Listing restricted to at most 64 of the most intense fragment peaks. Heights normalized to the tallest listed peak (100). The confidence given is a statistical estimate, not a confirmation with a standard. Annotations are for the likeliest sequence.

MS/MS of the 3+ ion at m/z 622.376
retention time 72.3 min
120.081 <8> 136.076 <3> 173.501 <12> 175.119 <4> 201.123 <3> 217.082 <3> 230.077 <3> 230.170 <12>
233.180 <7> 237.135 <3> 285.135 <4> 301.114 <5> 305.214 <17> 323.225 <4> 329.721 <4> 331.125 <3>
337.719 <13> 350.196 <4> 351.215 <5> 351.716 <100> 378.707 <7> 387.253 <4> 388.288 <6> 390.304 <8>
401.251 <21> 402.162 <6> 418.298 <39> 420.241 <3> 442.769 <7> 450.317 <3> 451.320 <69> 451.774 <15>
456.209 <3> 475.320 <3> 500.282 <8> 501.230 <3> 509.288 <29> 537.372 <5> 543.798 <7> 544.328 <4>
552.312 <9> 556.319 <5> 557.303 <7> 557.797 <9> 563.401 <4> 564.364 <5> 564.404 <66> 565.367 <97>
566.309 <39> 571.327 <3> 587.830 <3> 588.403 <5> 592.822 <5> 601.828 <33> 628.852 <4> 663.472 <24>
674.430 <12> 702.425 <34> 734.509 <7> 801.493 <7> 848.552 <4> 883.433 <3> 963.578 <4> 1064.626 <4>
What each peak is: 451.320 = y(1) +K[+304.2071], 564.404 = y(2) +I, 663.472 = y(3) +V, 734.509 = y(4) +A, 848.552 = y(5) +N, 963.578 = y(6) +D, 1064.626 = y(7) +T, 418.298 = b(1) +[+304.2071]-I, 565.367 = b(2) +F, 702.425 = b(3) +H, 351.716 = b(3)++, 801.493 = b(4) +V, 401.251 = b(4)++, 451.774 = b(5)++ +T, 509.288 = b(6)++ +D, 566.309 = b(7)++ +N, 601.828 = b(8)++ +A, 442.769 = b(5)-H2O++, 500.282 = b(6)-H2O++, 557.303 = b(7)-H2O++, 557.797 = b(7)-NH3++, 592.822 = b(8)-H2O++, 390.304 = a(1), 537.372 = a(2), 674.430 = a(3), 201.123 = int(VT), 217.082 = int(TD), 230.077 = int(DN), 237.135 = int(HV), 285.135 = int(FH), 301.114 = int(DNA), 331.125 = int(TDN), 402.162 = int(TDNA), 120.081 = imm. F, 305.214 = whole tag
Proposed sequence: [+304.2071]-IFHVTDNAVIK[+304.2071] - firm
Modified residues: a TMTpro tag on the N-terminus and a TMTpro tag on K11
Monoisotopic mass: 1864.1068 Da
Explained intensity: 82%
Bonds covered: 10 of 10
Precursor neutral mass: 1864.106 Da
Order taken from the database: none

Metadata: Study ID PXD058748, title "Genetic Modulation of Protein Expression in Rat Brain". Organism: Rattus norvegicus. Sample conditions: material: whole brain. Proteolysis: trypsin. Mass spectrometer: Orbitrap Fusion. Fragmentation method: HCD.